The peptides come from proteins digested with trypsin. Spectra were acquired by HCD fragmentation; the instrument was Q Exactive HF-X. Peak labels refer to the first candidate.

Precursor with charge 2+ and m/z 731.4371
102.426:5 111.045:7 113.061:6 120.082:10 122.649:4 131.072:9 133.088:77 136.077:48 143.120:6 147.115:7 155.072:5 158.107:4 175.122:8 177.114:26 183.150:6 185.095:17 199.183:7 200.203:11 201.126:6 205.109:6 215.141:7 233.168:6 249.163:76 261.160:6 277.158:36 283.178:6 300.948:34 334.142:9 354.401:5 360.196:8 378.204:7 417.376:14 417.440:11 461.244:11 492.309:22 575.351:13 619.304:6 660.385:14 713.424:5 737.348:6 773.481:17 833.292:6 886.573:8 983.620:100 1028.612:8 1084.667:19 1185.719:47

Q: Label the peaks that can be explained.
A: 983.620 y8; 249.163 a2; 136.077 immonium Y; 1185.719 y10; 277.158 b2; 492.309 y8++; 1084.667 y9; 773.481 y6; 461.244 b4-H2O; 175.122 y1; 360.196 b3-H2O; 886.573 y7; 215.141 int. IT; 378.204 b3

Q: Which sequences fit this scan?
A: YITTPILMQLLR
Reliability: 99%

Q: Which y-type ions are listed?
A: y1, y6, y7, y8, y9 and y10.

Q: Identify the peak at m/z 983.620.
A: You are looking at y8 at m/z 983.620, which corresponds to the last 8 residues (PILMQLLR), charge 1+.

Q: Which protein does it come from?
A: Ribosomal RNA small subunit methyltransferase A (rsmA, A0AB35G2R0, Leuconostoc gelidum), residues 133 to 144; it is shared, with other genes numbering 1.